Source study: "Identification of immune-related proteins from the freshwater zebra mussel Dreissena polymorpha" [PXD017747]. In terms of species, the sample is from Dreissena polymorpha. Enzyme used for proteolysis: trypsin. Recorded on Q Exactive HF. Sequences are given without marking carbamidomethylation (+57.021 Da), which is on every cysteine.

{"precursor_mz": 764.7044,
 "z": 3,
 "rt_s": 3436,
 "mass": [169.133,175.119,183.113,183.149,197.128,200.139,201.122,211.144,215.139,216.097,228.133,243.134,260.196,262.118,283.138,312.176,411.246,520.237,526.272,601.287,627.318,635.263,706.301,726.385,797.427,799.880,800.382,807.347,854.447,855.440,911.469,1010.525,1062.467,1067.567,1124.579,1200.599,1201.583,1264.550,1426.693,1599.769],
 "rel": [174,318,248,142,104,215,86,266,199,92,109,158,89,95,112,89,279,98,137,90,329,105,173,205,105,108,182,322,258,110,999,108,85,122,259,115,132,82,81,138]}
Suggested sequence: QVEFNTFSSGAGGVGGAVTDVHR
Reliability: 0.99
Elemental formula: C98H150N30O34
Calculated monoisotopic mass: 2291.0931 Da
Error: -0.7 ppm
Intensity explained: 59%
Backbone bonds with an ion: 14 of 22
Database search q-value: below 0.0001
Neutral mass: 2291.091 Da
Fragment ions: 175.119 [y1]; 183.113 [internal-VT-H2O]; 200.139 [a2]; 201.122 [internal-VT]; 216.097 [internal-NT]; 228.133 [b2]; 262.118 [internal-FN]; 312.176 [y2]; 411.246 [y3]; 526.272 [y4]; 627.318 [y5]; 726.385 [y6]; 797.427 [y7]; 854.447 [y8]; 911.469 [y9]; 1010.525 [y10]; 1067.567 [y11]; 1124.579 [y12]; 1264.550 [b13-H2O]; 1426.693 [y16]